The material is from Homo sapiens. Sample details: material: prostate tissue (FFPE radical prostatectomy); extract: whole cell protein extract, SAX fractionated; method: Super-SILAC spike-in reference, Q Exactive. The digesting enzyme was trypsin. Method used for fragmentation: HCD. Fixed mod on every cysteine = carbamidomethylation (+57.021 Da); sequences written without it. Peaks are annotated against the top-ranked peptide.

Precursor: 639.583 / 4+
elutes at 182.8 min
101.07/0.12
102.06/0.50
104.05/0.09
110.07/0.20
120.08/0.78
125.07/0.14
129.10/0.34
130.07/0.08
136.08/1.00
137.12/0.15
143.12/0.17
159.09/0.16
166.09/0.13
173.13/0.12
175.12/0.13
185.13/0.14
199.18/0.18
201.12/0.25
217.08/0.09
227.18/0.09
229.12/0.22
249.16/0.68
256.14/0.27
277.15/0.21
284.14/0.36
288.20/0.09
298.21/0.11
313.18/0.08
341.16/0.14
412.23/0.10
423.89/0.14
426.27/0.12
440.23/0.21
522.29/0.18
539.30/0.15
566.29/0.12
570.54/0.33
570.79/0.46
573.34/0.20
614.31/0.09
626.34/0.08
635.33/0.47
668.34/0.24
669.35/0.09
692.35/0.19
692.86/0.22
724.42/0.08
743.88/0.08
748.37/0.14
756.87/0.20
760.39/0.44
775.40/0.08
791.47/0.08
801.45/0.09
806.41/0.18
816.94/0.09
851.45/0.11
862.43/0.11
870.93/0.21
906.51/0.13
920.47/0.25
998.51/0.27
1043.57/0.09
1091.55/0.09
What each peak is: 175.12 = y1 +R, 288.20 = y2 +L, 906.51 = y7, 522.29 = y8^2 +H, 635.33 = y10^2 +PE, 423.89 = y10^3, 692.35 = y11^2 +N, 756.87 = y12^2 +E, 806.41 = y13^2 +V, 870.93 = y14^2 +E, 920.47 = y15^2 +V, 998.51 = y17^2 +GV, 1091.55 = y18^2 +W, 760.39 = y19^3 +P, 570.54 = y19^4, 277.15 = b2 +LY, 748.37 = y12-NH3^2, 862.43 = y14-NH3^2, 249.16 = a2, 201.12 = VE-CO internal, 229.12 = VE internal, 256.14 = PW-CO internal, 284.14 = PW internal, 341.16 = PWG internal, 440.23 = PWGV internal, 539.30 = PWGVV internal, 668.34 = PWGVVE internal, 102.06 = imm. E, 110.07 = imm. H, 120.08 = imm. F, 136.08 = imm. Y, 159.09 = imm. W, 570.79 = y19^4+i, 692.86 = y11^2+i
Best candidate: LYPWGVVEVENPEHN[+0.9840]DFLKLR (99%)
Mods: deamidation on N15
Formula: C119H175N29O34
Calculated monoisotopic mass: 2554.2856 Da
Matched intensity: 73%
Bond coverage: 13 of 20
From protein: Septin-2 (SEPTIN2, Q15019)
Position in protein: 257-277
Taxon: Homo sapiens
Neutral mass: 2554.303 Da
Stretches of unproven order: L1-Y2, G5-V6, P12-E13, N15-K19